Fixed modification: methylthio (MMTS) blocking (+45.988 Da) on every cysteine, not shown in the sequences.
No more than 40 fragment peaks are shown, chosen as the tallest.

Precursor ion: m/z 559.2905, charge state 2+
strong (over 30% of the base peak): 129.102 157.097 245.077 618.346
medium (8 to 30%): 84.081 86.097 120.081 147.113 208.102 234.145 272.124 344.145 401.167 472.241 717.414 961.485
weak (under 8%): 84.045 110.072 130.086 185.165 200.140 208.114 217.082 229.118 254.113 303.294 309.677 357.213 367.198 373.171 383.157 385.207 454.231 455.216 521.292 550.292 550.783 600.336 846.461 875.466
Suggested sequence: GVDEVPSSISK (99%)
Calculated mass: 1116.5663 Da; Intensity explained: 85%; Bond coverage: 7 of 10; Neutral mass: 1116.566 Da; Order not shown by the fragments: G1-V2, S7-I9
Marked peaks: 84.045 (imm. E-H2O) | 84.081 (imm. K-NH3) | 86.097 (imm. L/I) | 129.102 (a2) | 130.086 (y1-NH3) | 147.113 (y1) | 157.097 (b2) | 217.082 (int DE-CO) | 229.118 (int EV) | 234.145 (y2) | 245.077 (int DE) | 254.113 (b3-H2O) | 272.124 (b3) | 309.677 (y6++) | 344.145 (int VDE) | 373.171 (a4) | 383.157 (b4-H2O) | 385.207 (int PSSI) | 401.167 (b4) | 472.241 (y9-H2O++) | 521.292 (y5) | 550.783 (precursor-NH3++) | 600.336 (y6-H2O) | 618.346 (y6) | 717.414 (y7) | 846.461 (y8) | 961.485 (y9)

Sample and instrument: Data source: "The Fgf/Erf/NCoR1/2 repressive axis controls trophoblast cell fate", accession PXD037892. The sample comes from Mus musculus. Anti-FLAG M2 co-immunoprecipitation from nuclear extracts of Tbl1x-3xFlag trophoblast stem cells; on-bead trypsin/LysC digestion; nano RSLC coupled to Orbitrap Fusion Lumos or Q Exactive HF. Recorded for this sample: strain: TSGFP trophoblast stem cell line; material: trophoblast stem cells; genotype: Tbl1x-3xFlag overexpression; treatment: PD0325901; dose: 3 µM; extract: anti-FLAG co-immunoprecipitation of nuclear extract, on-bead digest; method: Q Exactive HF. The proteins underwent trypsin digestion. Precursors were fragmented using HCD.